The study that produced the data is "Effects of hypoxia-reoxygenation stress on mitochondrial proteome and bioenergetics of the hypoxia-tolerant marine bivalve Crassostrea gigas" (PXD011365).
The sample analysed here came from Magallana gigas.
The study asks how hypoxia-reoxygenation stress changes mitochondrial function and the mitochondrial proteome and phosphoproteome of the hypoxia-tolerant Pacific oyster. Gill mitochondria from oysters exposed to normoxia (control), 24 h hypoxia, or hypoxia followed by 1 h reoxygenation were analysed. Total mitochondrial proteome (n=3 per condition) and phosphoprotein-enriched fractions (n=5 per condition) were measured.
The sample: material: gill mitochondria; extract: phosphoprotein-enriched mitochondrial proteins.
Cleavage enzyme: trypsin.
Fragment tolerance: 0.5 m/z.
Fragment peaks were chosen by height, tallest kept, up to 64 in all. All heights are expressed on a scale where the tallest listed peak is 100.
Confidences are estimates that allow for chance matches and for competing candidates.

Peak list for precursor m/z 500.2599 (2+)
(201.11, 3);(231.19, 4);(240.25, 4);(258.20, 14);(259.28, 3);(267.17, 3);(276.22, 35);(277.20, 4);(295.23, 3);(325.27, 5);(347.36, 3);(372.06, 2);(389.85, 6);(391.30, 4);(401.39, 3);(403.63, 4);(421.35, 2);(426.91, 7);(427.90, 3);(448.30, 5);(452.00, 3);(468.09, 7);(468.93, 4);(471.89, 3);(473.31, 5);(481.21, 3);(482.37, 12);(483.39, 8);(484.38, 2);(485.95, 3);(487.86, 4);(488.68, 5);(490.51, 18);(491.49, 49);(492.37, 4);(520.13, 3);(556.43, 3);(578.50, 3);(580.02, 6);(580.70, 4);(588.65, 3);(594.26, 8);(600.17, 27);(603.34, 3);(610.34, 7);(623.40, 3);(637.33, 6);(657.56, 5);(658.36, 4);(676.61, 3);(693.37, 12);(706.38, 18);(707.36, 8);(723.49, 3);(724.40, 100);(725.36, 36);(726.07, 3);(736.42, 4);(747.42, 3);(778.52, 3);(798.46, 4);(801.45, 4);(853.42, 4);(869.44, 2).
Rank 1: FKSFVDEK (firm)
Molecular formula: C47H70N10O14; Calculated monoisotopic mass: 998.5073 Da; Share of listed intensity explained: 53%; Bonds covered: 4 of 7; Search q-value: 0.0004; Observed mass: 998.505 Da; Stretches of unproven order: F1-K2, F4-V5, D6-E7
Fragment ions:
(201.11, 3) = unknown;(231.19, 4) = unknown;(240.25, 4) = unknown;(258.20, 14) = b2-H2O or y2-H2O;(259.28, 3) = unknown;(267.17, 3) = unknown;(276.22, 35) = y2 or b2;(277.20, 4) = unknown;(295.23, 3) = unknown;(325.27, 5) = unknown;(347.36, 3) = unknown;(372.06, 2) = unknown;(389.85, 6) = unknown;(391.30, 4) = y3;(401.39, 3) = unknown;(403.63, 4) = unknown;(421.35, 2) = unknown;(426.91, 7) = unknown;(427.90, 3) = unknown;(448.30, 5) = unknown;(452.00, 3) = unknown;(468.09, 7) = unknown;(468.93, 4) = unknown;(471.89, 3) = unknown;(473.31, 5) = y4-NH3;(481.21, 3) = unknown;(482.37, 12) = a4;(483.39, 8) = unknown;(484.38, 2) = unknown;(485.95, 3) = unknown;(487.86, 4) = unknown;(488.68, 5) = unknown;(490.51, 18) = unknown;(491.49, 49) = precursor-H2O^2;(492.37, 4) = unknown;(520.13, 3) = unknown;(556.43, 3) = unknown;(578.50, 3) = unknown;(580.02, 6) = unknown;(580.70, 4) = unknown;(588.65, 3) = unknown;(594.26, 8) = unknown;(600.17, 27) = unknown;(603.34, 3) = unknown;(610.34, 7) = unknown;(623.40, 3) = unknown;(637.33, 6) = y5;(657.56, 5) = unknown;(658.36, 4) = unknown;(676.61, 3) = unknown;(693.37, 12) = unknown;(706.38, 18) = b6-H2O or y6-H2O;(707.36, 8) = unknown;(723.49, 3) = unknown;(724.40, 100) = y6;(725.36, 36) = y6 13C;(726.07, 3) = unknown;(736.42, 4) = unknown;(747.42, 3) = unknown;(778.52, 3) = unknown;(798.46, 4) = unknown;(801.45, 4) = unknown;(853.42, 4) = b7;(869.44, 2) = unknown.